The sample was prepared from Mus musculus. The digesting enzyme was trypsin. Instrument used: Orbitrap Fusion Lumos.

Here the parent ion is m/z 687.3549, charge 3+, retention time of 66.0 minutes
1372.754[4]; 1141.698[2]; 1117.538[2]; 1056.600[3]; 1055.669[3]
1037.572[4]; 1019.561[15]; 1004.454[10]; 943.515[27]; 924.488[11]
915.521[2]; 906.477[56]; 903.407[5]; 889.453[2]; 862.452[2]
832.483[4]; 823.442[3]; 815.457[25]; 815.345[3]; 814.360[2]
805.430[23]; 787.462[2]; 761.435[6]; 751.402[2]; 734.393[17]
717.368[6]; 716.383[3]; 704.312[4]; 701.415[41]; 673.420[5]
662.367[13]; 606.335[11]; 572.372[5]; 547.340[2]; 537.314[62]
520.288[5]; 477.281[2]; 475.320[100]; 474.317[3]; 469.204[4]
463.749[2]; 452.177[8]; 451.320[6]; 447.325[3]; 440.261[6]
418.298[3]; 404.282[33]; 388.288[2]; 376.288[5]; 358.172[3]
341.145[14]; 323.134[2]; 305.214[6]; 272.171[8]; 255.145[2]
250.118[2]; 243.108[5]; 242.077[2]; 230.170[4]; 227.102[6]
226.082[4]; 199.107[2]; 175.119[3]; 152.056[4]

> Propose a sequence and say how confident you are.
[TMTpro]-VAPENQLTAQS[Phospho]PPAPR 99%

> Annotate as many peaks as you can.
ion	m/z
y1	175.119
internal PE-CO	199.107
internal PE	227.102
internal NQ	243.108
y2-NH3	255.145
y2	272.171
cleaved tag	305.214
internal PEN-H2O	323.134
internal PEN	341.145
a1	376.288
b1	404.282
y4	440.261
a2	447.325
internal PENQ	469.204
b2	475.320
y5-NH3	520.288
y5	537.314
b3	572.372
y6-H3PO4	606.335
a4	673.420
b4	701.415
y6	704.312
y7-H3PO4	734.393
a5	787.462
y8-H3PO4	805.430
y7-H2O	814.360
y7-NH3	815.345
b5	815.457
y8	903.407
y9-H3PO4	906.477
a6	915.521
b6	943.515
y9	1004.454
y10-H3PO4	1019.561
b7	1056.600
y10	1117.538

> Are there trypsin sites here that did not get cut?
Missed cleavages: none.

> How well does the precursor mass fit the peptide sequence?
The deviation from the calculated m/z of 687.3547 is +0.2 ppm.